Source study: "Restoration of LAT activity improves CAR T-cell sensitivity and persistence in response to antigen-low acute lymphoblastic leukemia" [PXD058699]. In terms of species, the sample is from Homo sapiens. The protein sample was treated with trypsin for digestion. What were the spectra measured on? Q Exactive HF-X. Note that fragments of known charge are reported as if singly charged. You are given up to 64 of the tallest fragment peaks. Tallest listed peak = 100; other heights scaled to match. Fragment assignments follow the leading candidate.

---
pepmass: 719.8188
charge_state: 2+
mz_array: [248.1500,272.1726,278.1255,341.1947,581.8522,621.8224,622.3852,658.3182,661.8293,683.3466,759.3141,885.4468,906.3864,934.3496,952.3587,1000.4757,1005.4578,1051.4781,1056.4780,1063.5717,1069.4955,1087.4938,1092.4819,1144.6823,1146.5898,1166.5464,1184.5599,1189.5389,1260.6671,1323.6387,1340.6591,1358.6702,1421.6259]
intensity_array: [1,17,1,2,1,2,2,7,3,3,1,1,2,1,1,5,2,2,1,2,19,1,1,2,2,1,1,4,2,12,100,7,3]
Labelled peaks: 272.1726 -> y2 +PR, 658.3182 -> b6, 885.4468 -> b8 +NL, 1000.4757 -> b9 +D, 341.1947 -> y3-H3PO4, 683.3466 -> y6-H3PO4, 1184.5599 -> y11-H3PO4, 1069.4955 -> b10-H3PO4, 1166.5464 -> b11-H3PO4
Putative peptide: RGESLDNLDS(+79.97)PR (0.99)
PTMs: phosphorylation on S10
Theoretical neutral mass: 1437.6249 Da
Error: -1.3 ppm
Intensity explained: 26%
Source protein: LIM domain only protein 7 (LMO7, Q8WWI1)
Protein's organism: Homo sapiens
Stretches of unproven order: R1-D6, N7-L8, P11-R12